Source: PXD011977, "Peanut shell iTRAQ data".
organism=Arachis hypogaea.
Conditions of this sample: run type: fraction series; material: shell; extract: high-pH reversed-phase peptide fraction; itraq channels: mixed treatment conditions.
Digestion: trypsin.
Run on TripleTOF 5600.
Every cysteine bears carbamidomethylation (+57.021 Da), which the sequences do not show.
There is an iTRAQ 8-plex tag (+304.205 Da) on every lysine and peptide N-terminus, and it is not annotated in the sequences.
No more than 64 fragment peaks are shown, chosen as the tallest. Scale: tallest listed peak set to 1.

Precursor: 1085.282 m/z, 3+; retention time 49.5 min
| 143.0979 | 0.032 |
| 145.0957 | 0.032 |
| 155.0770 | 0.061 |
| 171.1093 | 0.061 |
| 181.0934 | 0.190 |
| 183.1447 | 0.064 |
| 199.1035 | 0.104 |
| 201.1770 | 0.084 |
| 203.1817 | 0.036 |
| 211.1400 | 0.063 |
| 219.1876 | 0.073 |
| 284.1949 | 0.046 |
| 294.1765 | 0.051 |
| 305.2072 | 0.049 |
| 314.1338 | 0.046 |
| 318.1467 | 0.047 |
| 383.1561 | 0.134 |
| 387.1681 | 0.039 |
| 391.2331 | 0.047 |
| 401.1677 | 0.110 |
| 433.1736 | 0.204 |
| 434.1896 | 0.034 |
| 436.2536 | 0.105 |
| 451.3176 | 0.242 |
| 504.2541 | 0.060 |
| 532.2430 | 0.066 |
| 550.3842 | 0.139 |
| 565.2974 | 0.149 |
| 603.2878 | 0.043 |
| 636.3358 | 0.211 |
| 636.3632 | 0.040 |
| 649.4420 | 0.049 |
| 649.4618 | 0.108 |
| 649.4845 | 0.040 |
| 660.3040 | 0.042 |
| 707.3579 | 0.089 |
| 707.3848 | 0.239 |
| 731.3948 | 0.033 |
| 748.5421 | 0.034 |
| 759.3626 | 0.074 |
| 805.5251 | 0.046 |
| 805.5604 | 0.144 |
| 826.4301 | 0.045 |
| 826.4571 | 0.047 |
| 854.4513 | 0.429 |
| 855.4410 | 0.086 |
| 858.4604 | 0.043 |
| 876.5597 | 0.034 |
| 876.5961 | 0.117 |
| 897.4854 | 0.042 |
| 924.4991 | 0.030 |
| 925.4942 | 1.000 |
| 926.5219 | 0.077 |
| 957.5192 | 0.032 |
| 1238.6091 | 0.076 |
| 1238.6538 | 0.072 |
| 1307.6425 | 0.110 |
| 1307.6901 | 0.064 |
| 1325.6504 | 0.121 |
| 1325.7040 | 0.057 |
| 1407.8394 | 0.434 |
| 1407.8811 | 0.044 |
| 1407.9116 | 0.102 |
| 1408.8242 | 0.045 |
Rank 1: MEAAFAPTDSPLPTIPGYDVAGVVVK
Reliability: 99%
Chemical formula: C135[13C]14H237N33[15N]2O43S | Monoisotopic mass: 3252.7566 Da | Share of listed intensity explained: 60% | Backbone bonds with an ion: 15 of 25 | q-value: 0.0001 | Source protein: Enoyl reductase (ER) domain-containing protein (Ahy_A06g029967, A0A445CUR8) | Residues: 57-82 | Protein's organism: Arachis hypogaea | Neutral mass: 3252.824 Da
Peak assignments: internal PTD (314.13); internal PGY (318.15); internal PTDS (401.17); internal PGYD (433.17); b1 (436.25); y1 (451.32); internal PGYDV (532.24); y2 (550.38); b2 (565.30); b3 (636.34); y3 (649.46); b4 (707.36); y4 (748.54); y5 (805.56); b5 (854.45); y6 (876.60); a6 (897.49); b6 (925.49); b9 (1238.61); b10-H2O (1307.64); b10 (1325.65); y11 (1407.84)